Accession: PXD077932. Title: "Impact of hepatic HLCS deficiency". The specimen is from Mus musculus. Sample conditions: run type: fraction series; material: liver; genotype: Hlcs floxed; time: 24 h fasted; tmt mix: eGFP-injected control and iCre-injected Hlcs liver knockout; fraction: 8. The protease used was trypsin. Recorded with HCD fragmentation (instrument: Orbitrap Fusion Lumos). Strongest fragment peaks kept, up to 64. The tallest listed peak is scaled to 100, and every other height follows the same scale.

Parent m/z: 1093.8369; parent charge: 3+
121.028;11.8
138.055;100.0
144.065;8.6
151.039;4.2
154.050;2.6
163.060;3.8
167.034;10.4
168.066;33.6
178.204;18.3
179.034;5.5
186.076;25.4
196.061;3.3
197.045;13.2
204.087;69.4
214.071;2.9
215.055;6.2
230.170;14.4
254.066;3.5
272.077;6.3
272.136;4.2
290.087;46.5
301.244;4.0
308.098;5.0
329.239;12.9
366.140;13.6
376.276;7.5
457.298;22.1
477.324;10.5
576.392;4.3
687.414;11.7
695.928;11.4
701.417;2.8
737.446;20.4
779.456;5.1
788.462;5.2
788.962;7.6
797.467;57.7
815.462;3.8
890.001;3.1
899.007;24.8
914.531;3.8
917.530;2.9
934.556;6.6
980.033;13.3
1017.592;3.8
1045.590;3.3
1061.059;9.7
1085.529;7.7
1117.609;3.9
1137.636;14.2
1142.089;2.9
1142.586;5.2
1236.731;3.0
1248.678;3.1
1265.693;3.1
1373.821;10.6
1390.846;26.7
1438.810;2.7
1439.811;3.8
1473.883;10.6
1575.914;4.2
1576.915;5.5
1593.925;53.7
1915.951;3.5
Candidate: [TMT6plex]-VQPFN[Glycan:HexNAc3Hex6NeuGc1]VTK[TMT6plex] (high, 90%)
Monoisotopic mass: 3278.4840 Da
Intensity explained: 73%
Bond coverage: 6 of 7
Species: Mus musculus
Measured neutral mass: 3278.489 Da
Fragment annotation:
138.055	HexNAc fragment
144.065	HexNAc fragment
168.066	HexNAc-2H2O
186.076	HexNAc-H2O
204.087	HexNAc
230.170	whole tag
290.087	NeuGc-H2O
301.244	a1
308.098	NeuGc
329.239	b1
366.140	HexHexNAc
376.276	y1
457.298	b2
477.324	y2
576.392	y3
695.928	Y0^2+
701.417	b4
797.467	Y1^2+
815.462	b5
899.007	Y2^2+
914.531	b6
917.530	y6-NH3
934.556	y6
980.033	Y3^2+
1045.590	y7-NH3
1061.059	Y4^2+
1142.089	Y5^2+
1142.586	Y5^2+ iso1
1390.846	Y0
1593.925	Y1